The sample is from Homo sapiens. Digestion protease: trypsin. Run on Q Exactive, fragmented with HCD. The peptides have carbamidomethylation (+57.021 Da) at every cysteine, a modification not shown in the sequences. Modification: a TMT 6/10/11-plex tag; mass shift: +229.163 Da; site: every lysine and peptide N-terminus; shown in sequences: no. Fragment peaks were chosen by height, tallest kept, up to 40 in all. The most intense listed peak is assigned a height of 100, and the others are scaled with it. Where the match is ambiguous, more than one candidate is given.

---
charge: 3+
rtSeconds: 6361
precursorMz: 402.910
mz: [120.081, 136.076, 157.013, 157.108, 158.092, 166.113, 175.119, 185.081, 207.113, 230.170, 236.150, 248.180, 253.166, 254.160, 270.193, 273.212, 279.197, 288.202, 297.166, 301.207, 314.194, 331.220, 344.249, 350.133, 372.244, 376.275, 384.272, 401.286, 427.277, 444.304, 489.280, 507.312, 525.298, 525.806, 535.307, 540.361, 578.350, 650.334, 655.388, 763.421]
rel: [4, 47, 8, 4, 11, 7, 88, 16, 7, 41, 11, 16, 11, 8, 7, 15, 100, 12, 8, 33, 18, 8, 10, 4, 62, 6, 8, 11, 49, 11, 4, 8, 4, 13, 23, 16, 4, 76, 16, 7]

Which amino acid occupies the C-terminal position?
The residue is arginine (R).

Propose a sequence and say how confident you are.
1. AAYDILRR | 0.99

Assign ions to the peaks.
136.076 is Y immonium, 157.108 is y1-18, 158.092 is y1-17, 166.113 is y2^2+, 175.119 is y1, 230.170 is whole tag, 270.193 is internal-LR, 273.212 is a1, 279.197 is y4^2+, 301.207 is b1, 314.194 is y2-17, 331.220 is y2, 344.249 is a2, 350.133 is internal-AYD, 372.244 is b2, 427.277 is y3-17, 444.304 is y3, 507.312 is a3, 535.307 is b3, 540.361 is y4-17, 650.334 is b4, 655.388 is y5-17, 763.421 is b5

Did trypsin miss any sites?
After R7; 1 in total.

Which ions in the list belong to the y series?
y1, y2, y3 and y4.

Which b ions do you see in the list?
b1, b2, b3, b4 and b5.